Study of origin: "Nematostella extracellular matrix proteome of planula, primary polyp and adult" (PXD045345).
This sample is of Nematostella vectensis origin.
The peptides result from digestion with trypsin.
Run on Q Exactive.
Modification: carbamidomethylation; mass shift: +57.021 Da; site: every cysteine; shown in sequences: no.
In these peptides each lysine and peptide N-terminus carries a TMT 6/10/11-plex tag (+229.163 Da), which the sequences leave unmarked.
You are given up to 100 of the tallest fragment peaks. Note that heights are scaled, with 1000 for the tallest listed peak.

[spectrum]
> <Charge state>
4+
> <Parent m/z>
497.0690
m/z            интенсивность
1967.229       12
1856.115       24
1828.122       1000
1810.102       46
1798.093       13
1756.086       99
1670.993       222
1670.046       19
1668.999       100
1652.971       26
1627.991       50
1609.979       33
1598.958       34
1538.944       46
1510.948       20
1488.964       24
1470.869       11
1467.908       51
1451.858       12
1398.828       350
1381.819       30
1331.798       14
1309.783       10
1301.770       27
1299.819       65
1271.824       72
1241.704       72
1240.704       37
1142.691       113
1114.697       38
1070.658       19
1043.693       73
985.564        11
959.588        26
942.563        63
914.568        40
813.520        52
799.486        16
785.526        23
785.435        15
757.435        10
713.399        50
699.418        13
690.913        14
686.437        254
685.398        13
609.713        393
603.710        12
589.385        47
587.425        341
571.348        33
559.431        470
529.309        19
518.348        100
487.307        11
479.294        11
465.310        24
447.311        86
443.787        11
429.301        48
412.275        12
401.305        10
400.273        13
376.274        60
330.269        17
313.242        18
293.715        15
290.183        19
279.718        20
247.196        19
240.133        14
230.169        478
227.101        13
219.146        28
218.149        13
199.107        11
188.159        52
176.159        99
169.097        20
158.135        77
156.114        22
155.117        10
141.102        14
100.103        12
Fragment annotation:
y1 +K: 376.274
y2 +A: 447.311
y3 +A: 518.348
y4 +A: 589.385
y5 +P: 686.437
y6 +K: 1043.693
y8 +EE: 1301.770
y9 +P: 1398.828
b1 +K: 587.425
b3 +PE: 813.520
b4 +E: 942.563
b5 +K: 1299.819
b7 +PA: 1467.908
b8 +A: 1538.944
b9 +A: 1609.979
y2-H2O: 429.301
y9-H2O(2+): 690.913
a1: 559.431
a3: 785.526
a4: 914.568
a5: 1271.824
a8: 1510.948
internal PAA: 240.133
internal PEEK: 713.399
whole tag: 230.169
Sequences that fit: {"KPEEKPAAAK": "99%"}
Chemical formula: C79[13C]16H161N17[15N]4O23
From protein: Elongation factor 1-delta (NEMVEDRAFT_v1g219557, A7SYL3)
Protein positions: 122-131
Organism: Nematostella vectensis
Observed mass: 1984.247 Da
Order taken from the database: none